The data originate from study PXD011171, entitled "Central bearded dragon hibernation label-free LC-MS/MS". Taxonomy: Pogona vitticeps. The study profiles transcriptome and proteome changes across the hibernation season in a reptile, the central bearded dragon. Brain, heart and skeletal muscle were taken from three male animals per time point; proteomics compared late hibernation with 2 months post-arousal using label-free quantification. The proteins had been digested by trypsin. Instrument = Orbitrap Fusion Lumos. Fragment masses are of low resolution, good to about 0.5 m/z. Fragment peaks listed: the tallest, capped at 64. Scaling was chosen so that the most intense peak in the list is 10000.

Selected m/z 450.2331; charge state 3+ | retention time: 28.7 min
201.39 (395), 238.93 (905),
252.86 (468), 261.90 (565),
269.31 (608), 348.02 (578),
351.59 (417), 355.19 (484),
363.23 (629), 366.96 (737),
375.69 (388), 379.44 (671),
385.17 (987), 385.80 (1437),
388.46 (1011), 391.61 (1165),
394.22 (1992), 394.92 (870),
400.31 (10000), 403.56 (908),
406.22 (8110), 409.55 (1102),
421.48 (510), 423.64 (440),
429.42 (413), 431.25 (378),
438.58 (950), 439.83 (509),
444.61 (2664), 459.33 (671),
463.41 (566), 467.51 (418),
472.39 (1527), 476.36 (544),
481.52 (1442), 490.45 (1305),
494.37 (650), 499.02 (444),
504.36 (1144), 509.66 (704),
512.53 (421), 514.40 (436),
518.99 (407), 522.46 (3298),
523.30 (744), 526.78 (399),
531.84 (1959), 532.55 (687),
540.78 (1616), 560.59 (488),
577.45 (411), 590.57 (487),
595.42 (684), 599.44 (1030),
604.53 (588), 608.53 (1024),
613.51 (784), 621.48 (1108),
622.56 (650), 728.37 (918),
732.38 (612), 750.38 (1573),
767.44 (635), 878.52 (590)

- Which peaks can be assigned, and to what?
  269.31 = y2, 385.17 = b3, 439.83 = b7++, 444.61 = parent-H2O+++, 481.52 = b8-H2O++, 490.45 = b8++, 504.36 = b4-H2O, 522.46 = b4, 523.30 = b4 iso1, 531.84 = b9-H2O++, 540.78 = b9++, 599.44 = y5, 621.48 = b5, 728.37 = y6, 750.38 = b6, 878.52 = b7

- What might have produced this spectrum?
  EVRHVEKTTYS - firm

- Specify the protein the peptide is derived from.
  Ankyrin-3 isoform X1 (ANK3, A0ABM5G0R0), residues 4427 to 4437.

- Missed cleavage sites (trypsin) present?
  2, C-terminal to R3 and K7.

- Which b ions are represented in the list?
  b3, b4, b5, b6, b7, b8 and b9.